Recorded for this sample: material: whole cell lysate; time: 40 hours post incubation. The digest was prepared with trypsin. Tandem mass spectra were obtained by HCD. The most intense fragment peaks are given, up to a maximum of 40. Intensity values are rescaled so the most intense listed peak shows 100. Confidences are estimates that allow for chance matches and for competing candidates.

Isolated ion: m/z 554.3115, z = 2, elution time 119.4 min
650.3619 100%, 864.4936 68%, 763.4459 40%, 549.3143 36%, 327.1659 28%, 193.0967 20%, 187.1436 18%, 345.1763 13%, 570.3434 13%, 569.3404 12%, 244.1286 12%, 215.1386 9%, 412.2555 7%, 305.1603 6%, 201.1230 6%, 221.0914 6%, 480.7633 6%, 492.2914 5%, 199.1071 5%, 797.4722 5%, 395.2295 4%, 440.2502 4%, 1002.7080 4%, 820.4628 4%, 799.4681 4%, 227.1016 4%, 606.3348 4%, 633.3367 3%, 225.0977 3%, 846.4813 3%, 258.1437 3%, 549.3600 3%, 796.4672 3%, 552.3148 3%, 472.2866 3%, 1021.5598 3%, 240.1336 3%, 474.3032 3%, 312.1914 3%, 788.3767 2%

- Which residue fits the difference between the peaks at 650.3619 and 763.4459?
  Subtraction gives 113.0840, which matches the residue mass of leucine or isoleucine (L/I) (113.0841).

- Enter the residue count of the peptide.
  It contains 11 residues.

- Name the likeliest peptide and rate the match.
  SGVTITGGLFR (secure)

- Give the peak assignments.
  492.2914 → y(4)
549.3143 → y(5)
650.3619 → y(6)
763.4459 → y(7)
864.4936 → y(8)
244.1286 → b(3)
345.1763 → b(4)
305.1603 → y(2)-17
633.3367 → y(6)-17
846.4813 → y(8)-18
327.1659 → b(4)-18
440.2502 → b(5)-18
187.1436 → int TI-28
201.1230 → int VT
215.1386 → int TI
240.1336 → int GVT-18
258.1437 → int GVT